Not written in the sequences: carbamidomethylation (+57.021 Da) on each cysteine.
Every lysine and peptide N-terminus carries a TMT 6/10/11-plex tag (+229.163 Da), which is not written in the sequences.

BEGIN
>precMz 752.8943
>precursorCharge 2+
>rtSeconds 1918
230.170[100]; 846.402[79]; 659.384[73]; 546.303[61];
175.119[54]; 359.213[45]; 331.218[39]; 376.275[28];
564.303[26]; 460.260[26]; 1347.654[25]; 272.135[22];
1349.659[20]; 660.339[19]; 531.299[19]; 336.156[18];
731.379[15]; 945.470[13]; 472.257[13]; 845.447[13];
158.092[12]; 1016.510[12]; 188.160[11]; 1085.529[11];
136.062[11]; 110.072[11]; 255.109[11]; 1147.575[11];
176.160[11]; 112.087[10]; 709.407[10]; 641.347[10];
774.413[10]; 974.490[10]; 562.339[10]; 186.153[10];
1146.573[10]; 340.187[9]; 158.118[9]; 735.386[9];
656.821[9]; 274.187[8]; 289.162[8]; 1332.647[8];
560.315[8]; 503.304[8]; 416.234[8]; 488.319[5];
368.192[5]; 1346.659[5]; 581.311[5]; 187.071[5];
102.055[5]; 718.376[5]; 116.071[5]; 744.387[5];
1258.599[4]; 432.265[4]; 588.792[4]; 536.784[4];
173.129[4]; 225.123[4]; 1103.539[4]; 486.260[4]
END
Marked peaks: 175.119 y(1) +R; 289.162 y(2) +N; 560.315 y(5) +ASL; 659.384 y(6) +V; 774.413 y(7) +D; 845.447 y(8) +A; 974.490 y(9) +E; 1146.573 y(11) +TA; 359.213 b(1) +E; 460.260 b(2) +T; 531.299 b(3) +A; 660.339 b(4) +E; 731.379 b(5) +A; 846.402 b(6) +D; 945.470 b(7) +V; 1016.510 b(8) +A; 1103.539 b(9) +S; 158.092 y(1)-NH3; 272.135 y(2)-NH3; 1085.529 b(9)-H2O; 331.218 a(1); 432.265 a(2); 503.304 a(3); 744.387 precursor-NH3++; 187.071 int(AD); 102.055 imm. E; 112.087 imm. R-NH3; 230.170 intact tag; 1147.575 y(11) 13C
Peptide matches:
  ETAEADVASLNR	0.99
Chemical formula: C59[13C]4H106N17[15N]O24 | Calculated mass: 1503.7732 Da | Precursor mass error: +0.6 ppm | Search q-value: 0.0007 | Organism: Mus musculus | Measured neutral mass: 1503.774 Da

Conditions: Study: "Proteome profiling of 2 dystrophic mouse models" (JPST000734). The sample is from Mus musculus. The sample: strain: C57BL/6 background; material: tibialis anterior muscle; health: mixed: healthy and Duchenne muscular dystrophy models; time: 80 weeks of age; multiplexed genotypes: wild type, mdx, mdx52 (3 mice each); fraction: IEF fraction 19. Digestion enzyme: trypsin. The peptide ions were fragmented by HCD; the mass spectrometer was Q Exactive.